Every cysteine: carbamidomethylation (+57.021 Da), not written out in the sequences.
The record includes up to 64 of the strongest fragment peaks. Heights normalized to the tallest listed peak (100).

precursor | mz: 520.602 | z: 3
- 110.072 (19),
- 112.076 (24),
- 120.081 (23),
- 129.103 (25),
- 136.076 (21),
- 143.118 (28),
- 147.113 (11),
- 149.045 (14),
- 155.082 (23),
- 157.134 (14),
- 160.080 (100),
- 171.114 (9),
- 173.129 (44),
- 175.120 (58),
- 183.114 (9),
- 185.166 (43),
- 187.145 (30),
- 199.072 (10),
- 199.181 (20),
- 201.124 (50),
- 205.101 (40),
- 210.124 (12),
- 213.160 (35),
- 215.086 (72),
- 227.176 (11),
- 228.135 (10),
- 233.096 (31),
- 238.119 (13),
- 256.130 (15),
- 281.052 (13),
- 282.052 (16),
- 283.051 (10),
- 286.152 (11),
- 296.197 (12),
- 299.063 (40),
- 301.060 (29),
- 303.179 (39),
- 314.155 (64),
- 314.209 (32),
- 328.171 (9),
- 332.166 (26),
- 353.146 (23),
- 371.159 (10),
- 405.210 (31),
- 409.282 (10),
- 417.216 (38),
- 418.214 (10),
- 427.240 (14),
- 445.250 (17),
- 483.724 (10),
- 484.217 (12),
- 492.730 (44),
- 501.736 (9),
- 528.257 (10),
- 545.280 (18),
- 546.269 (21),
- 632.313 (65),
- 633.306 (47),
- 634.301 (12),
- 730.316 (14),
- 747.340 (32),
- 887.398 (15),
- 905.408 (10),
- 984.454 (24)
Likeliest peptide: MTVILPGTN[Deamidated]SQNQR (confidence 75%) or MTVILPGTNSQN[Deamidated]QR (confidence 10%) or MTVILPGTNSQ[Deamidated]NQR (confidence 10%)
The doubt is over which residue is modified.
Assignments (first sequence): 215.086 is b2-H2O, 632.313 is y5, 314.155 is b3-H2O, 175.120 is y1, 201.124 is TV internal, 492.730 is y9-H2O²⁺, 173.129 is TV-CO internal, 185.166 is VI-CO internal, 205.101 is a2, 303.179 is y2, 213.160 is VI internal, 747.340 is y6, 314.209 is TVI internal, 233.096 is b2, 332.166 is b3, 984.454 is y9-H2O, 155.082 is PG internal, 199.181 is IL-CO internal, 545.280 is y4, 445.250 is b4, 256.130 is PGT internal, 887.398 is y8-H2O, 730.316 is y6-NH3, 427.240 is b4-H2O, 238.119 is PGT-H2O internal, 296.197 is TVI-H2O internal, 286.152 is y2-NH3, 227.176 is IL internal, 371.159 is PGTN[Deamidated] internal, 528.257 is y4-NH3, 905.408 is y8, 183.114 is TV-H2O internal, 501.736 is y9²⁺

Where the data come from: Taxon: Homo sapiens. Proteins were subjected to digestion with trypsin. These are HCD spectra.